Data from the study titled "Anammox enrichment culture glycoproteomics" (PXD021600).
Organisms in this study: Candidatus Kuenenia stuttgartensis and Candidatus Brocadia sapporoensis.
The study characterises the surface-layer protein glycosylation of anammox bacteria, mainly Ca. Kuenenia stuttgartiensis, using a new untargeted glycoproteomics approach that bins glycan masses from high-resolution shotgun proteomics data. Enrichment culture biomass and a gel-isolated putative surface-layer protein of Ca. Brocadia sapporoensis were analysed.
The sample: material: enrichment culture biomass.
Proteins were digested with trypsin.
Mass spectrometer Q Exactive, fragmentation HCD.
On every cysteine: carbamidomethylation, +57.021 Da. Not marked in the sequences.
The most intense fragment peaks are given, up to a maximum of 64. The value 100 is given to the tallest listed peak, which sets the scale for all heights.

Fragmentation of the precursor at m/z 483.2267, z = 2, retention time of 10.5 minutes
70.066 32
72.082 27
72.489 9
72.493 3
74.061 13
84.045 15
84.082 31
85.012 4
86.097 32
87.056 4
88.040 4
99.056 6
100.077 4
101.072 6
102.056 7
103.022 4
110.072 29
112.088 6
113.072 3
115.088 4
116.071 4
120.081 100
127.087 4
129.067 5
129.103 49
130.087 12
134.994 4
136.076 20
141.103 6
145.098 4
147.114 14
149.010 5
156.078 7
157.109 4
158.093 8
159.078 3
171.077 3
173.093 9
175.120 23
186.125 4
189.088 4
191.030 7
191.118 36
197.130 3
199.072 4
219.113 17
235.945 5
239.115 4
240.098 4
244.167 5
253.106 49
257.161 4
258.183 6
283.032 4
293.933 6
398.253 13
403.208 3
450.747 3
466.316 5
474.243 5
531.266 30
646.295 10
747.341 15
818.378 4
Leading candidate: FATDGANNR (99%)
Mods: none; Formula: C39H60N14O15; Share of listed intensity explained: 36%; Neutral mass: 964.439 Da
Ion assignments: 175.120 y1 | 403.208 y3 | 474.243 y4 | 531.266 y5 | 646.295 y6 | 747.341 y7 | 818.378 y8 | 219.113 b2 | 157.109 y1-H2O | 158.093 y1-NH3 | 191.118 a2 | 74.061 Imm-T | 87.056 Imm-N | 88.040 Imm-D | 112.088 Imm-R-NH3 | 120.081 Imm-F